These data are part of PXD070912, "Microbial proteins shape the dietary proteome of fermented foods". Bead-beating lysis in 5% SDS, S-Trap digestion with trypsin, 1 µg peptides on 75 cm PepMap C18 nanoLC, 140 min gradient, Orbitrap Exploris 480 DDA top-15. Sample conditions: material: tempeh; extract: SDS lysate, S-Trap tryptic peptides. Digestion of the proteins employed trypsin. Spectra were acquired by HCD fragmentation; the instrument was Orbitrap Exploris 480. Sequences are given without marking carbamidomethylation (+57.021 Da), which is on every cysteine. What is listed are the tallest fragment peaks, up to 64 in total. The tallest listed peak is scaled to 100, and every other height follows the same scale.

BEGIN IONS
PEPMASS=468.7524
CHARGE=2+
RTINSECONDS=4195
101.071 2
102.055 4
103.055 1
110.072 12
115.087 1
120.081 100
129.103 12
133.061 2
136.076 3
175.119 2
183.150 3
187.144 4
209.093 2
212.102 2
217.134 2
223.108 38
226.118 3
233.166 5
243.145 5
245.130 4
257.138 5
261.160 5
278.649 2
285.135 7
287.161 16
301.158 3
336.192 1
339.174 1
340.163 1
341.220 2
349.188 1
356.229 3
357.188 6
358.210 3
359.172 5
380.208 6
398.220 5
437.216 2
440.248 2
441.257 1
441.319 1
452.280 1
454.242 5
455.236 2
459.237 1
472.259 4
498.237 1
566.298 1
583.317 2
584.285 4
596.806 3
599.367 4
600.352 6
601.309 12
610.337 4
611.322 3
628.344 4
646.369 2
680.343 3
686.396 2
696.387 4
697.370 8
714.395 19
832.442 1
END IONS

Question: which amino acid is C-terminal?
Glycine, symbol G.

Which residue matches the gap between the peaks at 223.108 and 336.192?
The gap is 113.084, which matches leucine or isoleucine (L/I), residue mass 113.084.

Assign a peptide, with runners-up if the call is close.
NKNPFLFG
Confidence: secure, 98%
Other contenders: n/a

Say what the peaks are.
mz,ion
223.108,y(2)
336.192,y(3)
243.145,b(2)
357.188,b(3)
454.242,b(4)
601.309,b(5)
301.158,b(5)²⁺
714.395,b(6)
226.118,b(2)-NH3
339.174,b(3)-H2O
340.163,b(3)-NH3
437.216,b(4)-NH3
584.285,b(5)-NH3
696.387,b(6)-H2O
697.370,b(6)-NH3
349.188,b(6)-NH3²⁺
686.396,a(6)
212.102,NP internal
217.134,PF-CO internal
233.166,FL-CO internal
245.130,PF internal
261.160,FL internal
358.210,PFL internal
359.172,NPF internal
472.259,NPFL internal
120.081,F immonium

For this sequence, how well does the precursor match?
Theoretical m/z = 468.7505, thus error = +4.0 ppm.

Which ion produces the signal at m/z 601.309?
That's b(5) at m/z 601.309, in other words the first 5 residues (NKNPF), charge 1+.